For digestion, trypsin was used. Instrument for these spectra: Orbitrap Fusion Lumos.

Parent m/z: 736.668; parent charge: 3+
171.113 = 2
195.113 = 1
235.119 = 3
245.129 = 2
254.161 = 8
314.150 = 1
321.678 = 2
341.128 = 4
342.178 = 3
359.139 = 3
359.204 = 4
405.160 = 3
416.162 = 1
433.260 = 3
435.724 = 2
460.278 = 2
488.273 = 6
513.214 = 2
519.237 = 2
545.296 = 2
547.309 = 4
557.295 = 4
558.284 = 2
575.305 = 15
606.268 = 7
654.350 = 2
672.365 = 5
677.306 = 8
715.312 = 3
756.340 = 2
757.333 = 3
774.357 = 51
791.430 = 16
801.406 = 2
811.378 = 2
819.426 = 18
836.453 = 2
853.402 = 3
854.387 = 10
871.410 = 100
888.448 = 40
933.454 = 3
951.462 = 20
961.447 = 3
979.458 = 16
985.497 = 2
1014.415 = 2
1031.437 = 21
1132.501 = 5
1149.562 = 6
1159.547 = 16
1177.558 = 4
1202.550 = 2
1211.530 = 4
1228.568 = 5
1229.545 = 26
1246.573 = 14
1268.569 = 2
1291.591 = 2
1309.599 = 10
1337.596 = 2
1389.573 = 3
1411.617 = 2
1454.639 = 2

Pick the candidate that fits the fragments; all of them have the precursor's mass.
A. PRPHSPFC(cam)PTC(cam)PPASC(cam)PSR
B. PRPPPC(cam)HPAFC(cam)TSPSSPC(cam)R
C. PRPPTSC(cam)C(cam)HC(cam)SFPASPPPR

Candidate A: PRPHSPFC(cam)PTC(cam)PPASC(cam)PSR. Ion matches (b and y): 17 for A, 3 for B and 1 for C.

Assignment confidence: confident, 99%
Fragment ions:
m/z 359.20: y3
m/z 519.24: y4
m/z 606.27: y5
m/z 677.31: y6
m/z 774.36: y7
m/z 871.41: y8
m/z 1031.44: y9
m/z 1229.55: y11
m/z 1389.57: y12
m/z 254.16: b2
m/z 488.27: b4
m/z 575.31: b5
m/z 672.37: b6
m/z 819.43: b7
m/z 979.46: b8
m/z 1177.56: b10
m/z 1337.60: b11
m/z 342.18: y3-NH3
m/z 756.34: y7-H2O
m/z 757.33: y7-NH3
m/z 853.40: y8-H2O
m/z 854.39: y8-NH3
m/z 1014.42: y9-NH3
m/z 1211.53: y11-H2O
m/z 557.30: b5-H2O
m/z 558.28: b5-NH3
m/z 654.35: b6-H2O
m/z 961.45: b8-H2O
m/z 1159.55: b10-H2O
m/z 460.28: a4
m/z 547.31: a5
m/z 791.43: a7
m/z 951.46: a8
m/z 1149.56: a10
m/z 1309.60: a11
m/z 195.11: internal PP
m/z 235.12: internal PH
m/z 245.13: internal PF
m/z 341.13: internal C(cam)PT-H2O
m/z 359.14: internal C(cam)PT
m/z 405.16: internal PFC(cam)
m/z 416.16: internal PASC(cam)
m/z 513.21: internal PPASC(cam)